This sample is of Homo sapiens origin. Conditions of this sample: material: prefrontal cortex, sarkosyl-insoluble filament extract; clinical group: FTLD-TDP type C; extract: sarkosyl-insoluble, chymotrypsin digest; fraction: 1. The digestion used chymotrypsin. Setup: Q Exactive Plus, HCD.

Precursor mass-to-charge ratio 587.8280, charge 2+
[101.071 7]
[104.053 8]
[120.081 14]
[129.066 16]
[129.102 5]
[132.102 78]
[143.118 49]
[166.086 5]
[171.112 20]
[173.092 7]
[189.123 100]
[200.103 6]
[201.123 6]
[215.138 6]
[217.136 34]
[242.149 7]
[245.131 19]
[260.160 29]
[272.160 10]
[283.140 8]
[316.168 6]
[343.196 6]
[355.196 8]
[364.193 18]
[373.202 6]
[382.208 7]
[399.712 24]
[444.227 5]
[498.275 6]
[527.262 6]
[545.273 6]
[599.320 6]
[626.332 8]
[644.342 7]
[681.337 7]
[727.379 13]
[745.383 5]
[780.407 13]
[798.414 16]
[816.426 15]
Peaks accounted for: 132.10 (y1 +L), 189.12 (y2 +G), 260.16 (y3 +A), 245.13 (b2 +MI), 316.17 (b3 +A), 444.23 (b4 +Q), 545.27 (b5 +T), 644.34 (b6 +V), 745.38 (b7 +T), 816.43 (b8 +A), 171.11 (y2-H2O), 242.15 (y3-H2O), 527.26 (b5-H2O), 626.33 (b6-H2O), 727.38 (b7-H2O), 798.41 (b8-H2O), 217.14 (a2), 129.07 (internal AG), 173.09 (internal TA), 200.10 (internal AQ), 201.12 (internal TV), 272.16 (internal VTA), 343.20 (internal TAVA), 101.07 (Q immonium), 104.05 (M immonium)
Ranked matches: {"MIAQTVTAVAGL": 0.99}
Chemical formula: C51H91N13O16S
Theoretical neutral mass: 1173.6427 Da
Error: -1.1 ppm
Matched intensity: 71%
Bond coverage: 10 of 11
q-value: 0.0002
Source protein: ADP/ATP translocase 2 (SLC25A5, P05141)
Protein's organism: Homo sapiens
Measured neutral mass: 1173.641 Da
Order not fixed by the main ion series: M1-I2